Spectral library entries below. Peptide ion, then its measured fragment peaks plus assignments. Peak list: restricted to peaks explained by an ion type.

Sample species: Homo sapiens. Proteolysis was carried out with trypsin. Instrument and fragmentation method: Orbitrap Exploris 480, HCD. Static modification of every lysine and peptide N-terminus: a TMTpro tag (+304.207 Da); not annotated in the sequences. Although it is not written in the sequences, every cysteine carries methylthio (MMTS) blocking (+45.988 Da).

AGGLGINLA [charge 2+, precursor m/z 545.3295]
203.139 / 0.12 "y2+"
228.134 / 0.16 "internal-GGL"
305.215 / 0.18 "cleaved tag"
376.251 / 0.16 "b1+"
433.275 / 0.10 "b2+"
490.294 / 0.45 "b3+"
575.385 / 0.11 "a4+"
603.379 / 0.27 "b4+"
660.400 / 1.00 "b5+"
773.485 / 0.09 "b6+"
887.526 / 0.07 "b7+"
Probability: 99%

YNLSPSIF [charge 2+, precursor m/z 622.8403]
120.081 / 0.23 "imm(F)"
136.076 / 0.08 "imm(Y)"
157.097 / 0.14 "internal-SP-CO"
166.086 / 0.08 "y1+"
167.082 / 0.33 "internal-SP-H2O"
173.129 / 0.06 "internal-LS-CO"
185.092 / 0.30 "internal-SP"
201.124 / 0.12 "internal-LS"
279.170 / 0.08 "y2+"
280.166 / 0.10 "internal-LSP-H2O"
298.178 / 0.07 "internal-LSP"
305.215 / 0.15 "cleaved tag"
440.283 / 0.11 "a1+"
463.255 / 0.05 "y4+"
468.278 / 0.28 "b1+"
554.325 / 0.06 "a2+"
582.320 / 1.00 "b2+"
667.411 / 0.25 "a3+"
695.405 / 0.48 "b3+"
754.444 / 0.11 "a4+"
764.424 / 0.19 "b4-H2O+"
782.437 / 0.31 "b4+"
948.511 / 0.10 "b6-H2O+"
Probability: 99%

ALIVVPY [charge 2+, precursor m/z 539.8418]
136.076 / 0.04 "imm(Y)"
182.081 / 0.07 "y1+"
279.134 / 1.00 "y2+"
305.215 / 0.09 "cleaved tag"
348.257 / 0.06 "a1+"
376.252 / 0.52 "b1+"
461.341 / 0.05 "a2+"
489.336 / 0.73 "b2+"
574.425 / 0.16 "a3+"
602.420 / 0.96 "b3+"
673.496 / 0.04 "a4+"
701.489 / 0.38 "b4+"
Probability: 95%

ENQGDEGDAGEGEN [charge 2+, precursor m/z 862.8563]
159.077 / 0.39 "internal-EG-CO"
169.061 / 0.13 "internal-EG-H2O"
173.056 / 0.07 "internal-GD"
187.071 / 1.00 "internal-EG"
243.110 / 0.07 "internal-NQ"
244.093 / 0.60 "y2-H2O+"
245.077 / 0.14 "y2-NH3+"
258.109 / 0.06 "internal-AGE"
301.115 / 0.18 "y3-H2O+"
302.099 / 0.20 "y3-NH3+"
305.215 / 0.12 "cleaved tag"
319.126 / 0.10 "y3+"
373.135 / 0.12 "internal-EGDA"
406.261 / 0.12 "a1+"
434.257 / 0.58 "b1+"
487.178 / 0.07 "y5-H2O+"
548.300 / 0.42 "b2+"
648.363 / 0.15 "a3+"
676.358 / 0.50 "b3+"
716.355 / 0.08 "b4-NH3+"
733.382 / 0.14 "b4+"
831.382 / 0.11 "b5-NH3+"
848.407 / 0.49 "b5+"
949.452 / 0.08 "a6+"
977.450 / 0.22 "b6+"
1034.470 / 0.12 "b7+"
1132.473 / 0.08 "b8-NH3+"
1149.497 / 0.48 "b8+"
1220.543 / 0.08 "b9+"
1277.565 / 0.07 "b10+"
Probability: 99%